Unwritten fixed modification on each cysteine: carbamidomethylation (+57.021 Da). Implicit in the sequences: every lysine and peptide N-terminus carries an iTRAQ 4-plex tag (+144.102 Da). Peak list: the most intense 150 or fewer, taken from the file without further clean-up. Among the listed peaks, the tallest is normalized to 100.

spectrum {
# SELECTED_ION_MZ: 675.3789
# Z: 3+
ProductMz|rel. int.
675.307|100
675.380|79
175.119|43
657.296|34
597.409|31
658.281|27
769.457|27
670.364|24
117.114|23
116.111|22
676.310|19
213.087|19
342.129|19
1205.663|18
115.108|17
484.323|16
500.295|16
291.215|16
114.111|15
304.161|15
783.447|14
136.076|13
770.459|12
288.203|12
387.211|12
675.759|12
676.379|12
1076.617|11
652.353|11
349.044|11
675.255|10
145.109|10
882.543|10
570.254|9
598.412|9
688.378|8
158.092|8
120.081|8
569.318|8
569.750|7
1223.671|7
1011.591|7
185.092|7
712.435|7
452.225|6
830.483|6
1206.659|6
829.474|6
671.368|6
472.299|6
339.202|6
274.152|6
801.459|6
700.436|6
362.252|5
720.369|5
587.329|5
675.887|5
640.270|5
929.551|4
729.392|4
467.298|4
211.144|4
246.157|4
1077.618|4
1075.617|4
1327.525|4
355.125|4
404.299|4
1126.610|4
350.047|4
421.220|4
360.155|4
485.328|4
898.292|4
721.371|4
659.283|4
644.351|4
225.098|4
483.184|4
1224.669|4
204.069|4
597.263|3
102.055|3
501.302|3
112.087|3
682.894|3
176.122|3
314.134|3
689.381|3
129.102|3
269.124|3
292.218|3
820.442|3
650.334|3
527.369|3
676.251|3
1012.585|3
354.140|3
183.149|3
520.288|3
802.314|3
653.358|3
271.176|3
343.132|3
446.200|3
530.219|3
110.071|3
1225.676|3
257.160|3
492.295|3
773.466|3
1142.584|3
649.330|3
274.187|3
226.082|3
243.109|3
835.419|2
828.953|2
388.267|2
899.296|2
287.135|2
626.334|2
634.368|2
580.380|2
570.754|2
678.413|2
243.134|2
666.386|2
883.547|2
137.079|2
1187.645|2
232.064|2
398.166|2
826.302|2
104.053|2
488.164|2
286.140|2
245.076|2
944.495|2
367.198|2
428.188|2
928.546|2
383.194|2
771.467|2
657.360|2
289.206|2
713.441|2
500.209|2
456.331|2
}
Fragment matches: immonium E 102.055 | immonium R-NH3 112.087 | reporter ion 114.111 | reporter ion 115.108 | reporter ion 116.111 | reporter ion 117.114 | intact tag 145.109 | y_1-NH3 158.092 | y_1 175.119 | y_1 13C 176.122 | y_2-NH3 257.160 | y_2 274.187 | int. LGD 286.140 | int. PDE 342.129 | int. PDE 13C 343.132 | int. GDLP 383.194 | b_2 387.211 | y_4-NH3 467.298 | a_3 472.299 | y_4 484.323 | y_4 13C 485.328 | b_3 500.295 | b_3 13C 501.302 | b_4-H2O 569.318 | y_5-NH3 580.380 | b_4 587.329 | y_5 597.409 | y_5 13C 598.412 | b_5-H2O 670.364 | b_5-H2O 13C 671.368 | prec(3+) 675.380 | b_5 688.378 | b_5 13C 689.381 | y_6 712.435 | y_6 13C 713.441 | y_7 769.457 | y_7 13C 770.459 | y_7 13C2 771.467 | a_6 773.466 | b_6-H2O 783.447 | b_6 801.459 | y_8 882.543 | y_8 13C 883.547 | y_9 1011.591 | y_10 1126.610 | b_9 1142.584 | y_11-H2O 1205.663 | y_11-H2O 13C 1206.659 | y_11 1223.671 | y_11 13C 1224.669 | y_11 13C2 1225.676
Peptide: NQLSTLPDELGDLPLVR
Posterior probability: 99%
Close rivals: none
Monoisotopic mass: 2023.1072 Da | Error: +3.8 ppm | Intensity explained: 47% | Bonds covered: 14 of 16 | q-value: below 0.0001 | Stretches of unproven order: N1-Q2, P14-L15

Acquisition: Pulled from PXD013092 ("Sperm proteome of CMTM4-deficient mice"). Organism(s): Mus musculus. The protease used was trypsin. Analysis was carried out on Q Exactive.